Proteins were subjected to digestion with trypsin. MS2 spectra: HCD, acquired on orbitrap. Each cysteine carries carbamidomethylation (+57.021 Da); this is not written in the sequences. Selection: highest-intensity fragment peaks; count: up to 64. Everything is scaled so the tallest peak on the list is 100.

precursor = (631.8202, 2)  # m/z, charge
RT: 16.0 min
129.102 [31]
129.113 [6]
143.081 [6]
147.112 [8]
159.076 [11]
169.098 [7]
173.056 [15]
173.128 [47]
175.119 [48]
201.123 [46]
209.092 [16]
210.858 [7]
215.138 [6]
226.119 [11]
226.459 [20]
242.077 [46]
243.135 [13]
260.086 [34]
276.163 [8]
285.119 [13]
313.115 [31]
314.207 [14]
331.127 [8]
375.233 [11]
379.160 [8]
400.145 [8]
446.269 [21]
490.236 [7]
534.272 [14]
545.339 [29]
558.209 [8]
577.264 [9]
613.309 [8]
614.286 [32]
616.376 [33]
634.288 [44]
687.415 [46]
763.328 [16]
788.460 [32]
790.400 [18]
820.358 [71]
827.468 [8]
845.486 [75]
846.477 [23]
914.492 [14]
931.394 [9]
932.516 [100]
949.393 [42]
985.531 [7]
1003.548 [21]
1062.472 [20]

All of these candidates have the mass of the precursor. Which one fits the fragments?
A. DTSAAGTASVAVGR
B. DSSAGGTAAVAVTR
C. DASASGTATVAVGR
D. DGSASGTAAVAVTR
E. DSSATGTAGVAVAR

DGSASGTAAVAVTR, candidate D.

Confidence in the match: near certain
Annotation:
932.516	y10
845.486	y9
175.119	y1
242.077	b3-H2O
687.415	y7
260.086	b3
616.376	y6
788.460	y8
313.115	b4-H2O
545.339	y5
446.269	y4
1003.548	y11
173.056	b2
914.492	y10-H2O
375.233	y3
159.076	int. SA
276.163	y2
331.127	b4
558.209	b7-H2O
827.468	y9-H2O
400.145	b5-H2O
985.531	y11-H2O
129.113	immonium R
143.081	int. AA
Another precursor seems to contribute: SLLEGEGSSGGGGR [z=2] - b2 201.123, b3 314.207, y6 490.236, y7 577.264, y8 634.288, y9 763.328, y10 820.358, y11 949.393, y12 1062.472